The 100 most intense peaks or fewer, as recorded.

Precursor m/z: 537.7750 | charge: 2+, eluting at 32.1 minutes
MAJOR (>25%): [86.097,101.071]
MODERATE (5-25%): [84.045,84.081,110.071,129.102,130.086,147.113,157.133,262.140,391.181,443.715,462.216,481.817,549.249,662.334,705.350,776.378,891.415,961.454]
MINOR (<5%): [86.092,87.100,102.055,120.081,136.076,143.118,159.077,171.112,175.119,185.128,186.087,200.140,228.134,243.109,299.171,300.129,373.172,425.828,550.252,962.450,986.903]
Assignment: LGQNLSAEDK
Confidence: 99%
Formula: C44H75N13O18; Calculated monoisotopic mass: 1073.5353 Da; Error: +0.1 ppm
Fragment assignments: 147.113 is y1; 262.140 is y2; 391.181 is y3; 462.216 is y4; 549.249 is y5; 662.334 is y6; 776.378 is y7; 961.454 is y9; 171.112 is b2; 299.171 is b3; 129.102 is y1-H2O; 130.086 is y1-NH3; 373.172 is y3-H2O; 443.715 is y8-H2O(2+); 143.118 is a2; 159.077 is internal SA; 186.087 is internal GQ; 200.140 is internal NL-CO; 228.134 is internal NL; 243.109 is internal QN; 300.129 is internal GQN; 84.045 is immonium E-H2O; 84.081 is immonium K-NH3; 86.097 is immonium L/I; 101.071 is immonium Q; 102.055 is immonium E; 87.100 is immonium L/I+i; 550.252 is y5+i; 962.450 is y9+i

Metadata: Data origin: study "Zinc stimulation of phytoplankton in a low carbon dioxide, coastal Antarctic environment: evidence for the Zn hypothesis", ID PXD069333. Experimental condition: organism: marine phytoplankton community (marine metagenome); material: seawater particulate biomass on GFF filter; setting: coastal Antarctic surface ocean, shipboard incubation. Digestion: trypsin. Mass spectrometer used: Orbitrap Fusion.